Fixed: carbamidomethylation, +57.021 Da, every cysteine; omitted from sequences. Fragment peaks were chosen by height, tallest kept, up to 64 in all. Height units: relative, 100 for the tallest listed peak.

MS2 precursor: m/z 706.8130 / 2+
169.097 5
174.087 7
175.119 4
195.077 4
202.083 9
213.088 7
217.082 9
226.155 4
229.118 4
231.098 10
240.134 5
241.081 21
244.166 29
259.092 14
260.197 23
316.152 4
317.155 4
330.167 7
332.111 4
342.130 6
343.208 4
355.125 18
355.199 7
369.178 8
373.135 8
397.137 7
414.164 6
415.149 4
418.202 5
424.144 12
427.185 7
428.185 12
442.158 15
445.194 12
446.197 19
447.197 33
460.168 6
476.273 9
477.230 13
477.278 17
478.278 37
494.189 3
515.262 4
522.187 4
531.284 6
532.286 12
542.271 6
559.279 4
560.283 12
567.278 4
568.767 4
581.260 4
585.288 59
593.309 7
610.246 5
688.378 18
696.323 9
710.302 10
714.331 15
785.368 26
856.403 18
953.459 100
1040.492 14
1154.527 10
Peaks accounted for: 953.46 = y9; 585.29 = y5; 244.17 = y2; 785.37 = y7; 241.08 = b2-H2O; 856.40 = y8; 355.13 = b3-H2O; 714.33 = y6; 442.16 = b4-H2O; 1040.49 = y10; 259.09 = b2; 477.23 = y9^2+; 1154.53 = y11; 231.10 = a2; 696.32 = y6-H2O; 202.08 = NS internal; 373.14 = b3; 369.18 = PAAE internal; 355.20 = y3-H2O; 174.09 = NS-CO internal; 213.09 = PD internal; 460.17 = b4; 342.13 = EPD internal; 169.10 = PA internal; 610.25 = b6-H2O; 240.13 = PAA internal; 567.28 = y5-H2O; 568.77 = y11-H2O^2+; 226.16 = y2-H2O; 581.26 = PAAEPD internal
Assignment: EENSPAAEPDEPK
Posterior probability: 99%
Close rivals: none in contention
Chemical formula: C58H89N15O26
Share of listed intensity explained: 58%
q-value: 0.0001
Residues the ladder does not order: P9-E11, P12-K13

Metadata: Organism of origin: Nicotiana benthamiana. Recorded for this sample: material: leaf; treatment: biotin labelling; extract: streptavidin enrichment of biotinylated proteins. The proteins underwent trypsin digestion. Instrument: Q Exactive; fragmentation: HCD.